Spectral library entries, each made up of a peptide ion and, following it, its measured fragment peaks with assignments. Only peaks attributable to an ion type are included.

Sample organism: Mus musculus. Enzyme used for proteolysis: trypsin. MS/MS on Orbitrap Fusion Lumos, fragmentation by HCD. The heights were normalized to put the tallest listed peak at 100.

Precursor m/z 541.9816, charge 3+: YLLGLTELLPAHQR
(101.071 14) <imm Q>
(110.072 6) <imm H>
(136.076 100) <imm Y>
(175.119 16) <y1>
(249.159 59) <a2>
(277.155 29) <b2>
(284.197 5) <int. LLG>
(304.666 5) <y5++>
(390.235 22) <b3>
(401.202 5) <int. GLTE>
(532.796 4) <y9++>
(608.326 71) <y5>
(721.409 15) <y6>
(722.423 4) <y13-NH3++>
(834.484 10) <y7>
(963.536 6) <y8>
(1064.584 4) <y9>
Posterior probability: 90%

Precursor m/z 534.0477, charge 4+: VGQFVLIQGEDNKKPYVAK
(101.071 45) <imm Q>
(102.055 15) <imm E>
(120.081 100) <imm F>
(129.102 97) <a2>
(130.086 40) <y1-NH3>
(136.075 66) <imm Y>
(147.113 87) <y1>
(201.123 26) <y2-NH3>
(218.149 25) <y2>
(285.154 13) <b3>
(432.224 14) <b4>
(474.284 12) <y8++>
(486.269 14) <int. DNKK>
(531.291 13) <b5>
(577.337 10) <y5>
(624.837 56) <y11++>
(644.369 34) <b6>
(679.856 15) <y12-H2O++>
(680.352 82) <y12-NH3++>
(688.859 35) <y12++>
(745.398 10) <y13++>
(745.900 14) <y13++ iso1>
(801.943 44) <y14++>
Posterior probability: 99%

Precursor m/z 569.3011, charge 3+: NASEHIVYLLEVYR
(102.055 11) <imm E>
(110.071 33) <imm H>
(136.076 100) <imm Y>
(158.092 21) <a2>
(175.119 56) <y1>
(185.165 93) <int. IV-CO>
(186.087 11) <b2>
(199.179 10) <int. LL-CO>
(201.123 12) <int. EV-CO>
(213.160 46) <int. IV>
(215.138 9) <int. LE-CO>
(227.175 12) <int. LL>
(229.118 11) <int. EV>
(243.134 11) <int. LE>
(354.142 11) <int. SEH>
(437.247 48) <y3>
(505.753 17) <b9-NH3++>
(548.285 32) <y4-H2O>
(566.292 93) <y4>
(652.298 16) <b6>
(679.380 70) <y5>
(751.373 16) <b7>
(792.456 14) <y6>
(914.423 15) <b8>
(1027.512 14) <b9>
Posterior probability: 99%